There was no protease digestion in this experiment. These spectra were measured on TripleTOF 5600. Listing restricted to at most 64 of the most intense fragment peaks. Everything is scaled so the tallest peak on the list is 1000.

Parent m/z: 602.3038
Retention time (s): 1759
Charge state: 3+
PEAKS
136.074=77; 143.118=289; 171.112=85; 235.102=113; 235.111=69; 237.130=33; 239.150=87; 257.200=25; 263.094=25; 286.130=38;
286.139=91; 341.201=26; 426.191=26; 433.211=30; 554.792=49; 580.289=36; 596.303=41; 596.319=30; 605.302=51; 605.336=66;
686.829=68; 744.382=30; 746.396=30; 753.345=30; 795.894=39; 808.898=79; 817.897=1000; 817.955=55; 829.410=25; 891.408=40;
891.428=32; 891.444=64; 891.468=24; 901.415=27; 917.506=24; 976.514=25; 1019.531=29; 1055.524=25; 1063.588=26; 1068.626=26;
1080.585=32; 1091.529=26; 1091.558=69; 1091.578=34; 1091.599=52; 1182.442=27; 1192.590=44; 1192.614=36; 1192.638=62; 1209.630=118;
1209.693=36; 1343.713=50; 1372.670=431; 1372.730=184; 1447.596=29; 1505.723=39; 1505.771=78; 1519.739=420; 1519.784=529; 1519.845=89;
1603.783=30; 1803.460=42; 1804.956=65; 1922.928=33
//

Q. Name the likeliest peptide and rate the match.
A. GIDFYTSITRARFEE
How sure: secure

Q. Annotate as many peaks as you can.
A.
136.07	imm. Y
143.12	a2
171.11	b2
286.14	b3
433.21	b4
554.79	y9²⁺
580.29	y4
596.30	precursor-H2O³⁺
605.30	y10²⁺
686.83	y11²⁺
808.90	y13-H2O²⁺
817.90	y13²⁺
829.41	b14²⁺
891.43	y7-NH3
1091.56	y9-NH3
1192.59	y10-NH3
1209.63	y10
1372.67	y11
1519.74	y12

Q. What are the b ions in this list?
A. b2, b3, b4 and b14.